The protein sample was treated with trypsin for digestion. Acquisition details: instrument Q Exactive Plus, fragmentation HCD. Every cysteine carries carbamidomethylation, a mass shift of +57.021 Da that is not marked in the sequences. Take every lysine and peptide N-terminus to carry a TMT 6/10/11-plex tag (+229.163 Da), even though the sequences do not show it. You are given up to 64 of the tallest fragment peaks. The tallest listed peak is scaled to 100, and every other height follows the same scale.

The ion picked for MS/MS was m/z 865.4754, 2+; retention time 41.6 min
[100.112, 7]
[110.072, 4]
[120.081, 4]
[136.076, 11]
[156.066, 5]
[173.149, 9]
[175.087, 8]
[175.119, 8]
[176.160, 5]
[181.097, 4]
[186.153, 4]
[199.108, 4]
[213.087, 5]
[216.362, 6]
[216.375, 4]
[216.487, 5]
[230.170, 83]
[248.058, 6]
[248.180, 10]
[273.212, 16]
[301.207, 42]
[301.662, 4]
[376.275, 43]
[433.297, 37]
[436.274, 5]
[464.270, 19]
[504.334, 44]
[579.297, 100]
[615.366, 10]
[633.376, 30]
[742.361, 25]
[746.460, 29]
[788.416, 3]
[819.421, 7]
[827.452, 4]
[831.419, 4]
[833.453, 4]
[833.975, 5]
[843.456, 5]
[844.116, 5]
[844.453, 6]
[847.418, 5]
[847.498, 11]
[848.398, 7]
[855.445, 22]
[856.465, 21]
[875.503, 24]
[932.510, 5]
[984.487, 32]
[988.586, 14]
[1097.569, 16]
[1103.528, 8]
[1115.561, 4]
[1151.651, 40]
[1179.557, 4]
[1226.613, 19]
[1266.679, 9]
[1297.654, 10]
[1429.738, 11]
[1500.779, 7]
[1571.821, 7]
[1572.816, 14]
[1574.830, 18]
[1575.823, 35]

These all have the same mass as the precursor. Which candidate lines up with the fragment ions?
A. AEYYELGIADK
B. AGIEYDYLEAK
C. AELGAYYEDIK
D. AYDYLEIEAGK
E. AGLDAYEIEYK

Candidate D: AYDYLEIEAGK. Number of matched b and y ions: 3 for A, 3 for B, 3 for C, 19 for D and 3 for E.

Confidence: very high
Ions assigned:
| m/z | ion |
|---|---|
| 136.08 | Y immonium |
| 230.17 | tag ion |
| 273.21 | a1+ |
| 301.21 | b1+ |
| 376.28 | y1+ |
| 433.30 | y2+ |
| 436.27 | a2+ |
| 464.27 | b2+ |
| 504.33 | y3+ |
| 579.30 | b3+ |
| 615.37 | y4-H2O+ |
| 633.38 | y4+ |
| 742.36 | b4+ |
| 746.46 | y5+ |
| 827.45 | a5+ |
| 855.45 | b5+ |
| 856.47 | prec-H2O++ |
| 875.50 | y6+ |
| 984.49 | b6+ |
| 988.59 | y7+ |
| 1097.57 | b7+ |
| 1151.65 | y8+ |
| 1226.61 | b8+ |
| 1266.68 | y9+ |
| 1297.65 | b9+ |
| 1429.74 | y10+ |